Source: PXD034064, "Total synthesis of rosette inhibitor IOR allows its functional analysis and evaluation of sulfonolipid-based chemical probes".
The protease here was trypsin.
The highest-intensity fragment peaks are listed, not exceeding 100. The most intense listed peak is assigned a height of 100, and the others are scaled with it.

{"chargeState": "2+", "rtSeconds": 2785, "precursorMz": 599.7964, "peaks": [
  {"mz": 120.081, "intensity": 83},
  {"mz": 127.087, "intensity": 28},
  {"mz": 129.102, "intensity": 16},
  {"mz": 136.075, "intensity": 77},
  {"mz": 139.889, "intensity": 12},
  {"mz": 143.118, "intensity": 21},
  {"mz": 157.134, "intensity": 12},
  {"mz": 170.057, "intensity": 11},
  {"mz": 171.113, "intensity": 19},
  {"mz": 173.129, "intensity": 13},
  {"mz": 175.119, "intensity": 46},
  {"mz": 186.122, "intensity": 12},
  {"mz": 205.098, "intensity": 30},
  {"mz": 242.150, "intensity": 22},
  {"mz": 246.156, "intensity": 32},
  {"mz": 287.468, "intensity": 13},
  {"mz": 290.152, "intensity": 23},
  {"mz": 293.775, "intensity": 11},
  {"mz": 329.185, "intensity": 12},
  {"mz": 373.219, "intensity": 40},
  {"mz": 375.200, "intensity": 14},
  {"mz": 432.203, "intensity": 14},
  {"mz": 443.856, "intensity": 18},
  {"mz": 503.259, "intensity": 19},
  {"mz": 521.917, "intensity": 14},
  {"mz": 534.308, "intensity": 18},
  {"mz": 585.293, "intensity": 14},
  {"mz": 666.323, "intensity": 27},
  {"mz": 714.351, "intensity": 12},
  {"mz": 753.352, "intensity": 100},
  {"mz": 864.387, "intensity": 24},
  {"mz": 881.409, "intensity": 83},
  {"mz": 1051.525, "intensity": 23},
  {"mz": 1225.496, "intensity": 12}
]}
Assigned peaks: 175.119: y1 | 246.156: y2 | 375.200: y3 | 503.259: y4 | 666.323: y5 | 753.352: y6 | 881.409: y7 | 1051.525: y9 | 205.098: b2 | 864.387: y7-17 | 432.203: y7-18(2+) | 143.118: internal GI-28 | 171.113: internal GI | 242.150: internal IQ | 329.185: internal IQS | 120.081: F immonium | 136.075: Y immonium
First choice: FGIQSYQEAR
ID confidence: 99%
Mods: none | Chemical formula: C53H79N15O17 | Monoisotopic mass: 1197.5778 Da | Explained intensity: 70% | Backbone bonds with an ion: 9 of 9 | From protein: Carbamoyl phosphate synthase arginine-specific large chain (PTSG_01021, F2TY60) | Residues: 1500-1509 | Protein's organism: Salpingoeca rosetta | Order not fixed by the main ion series: none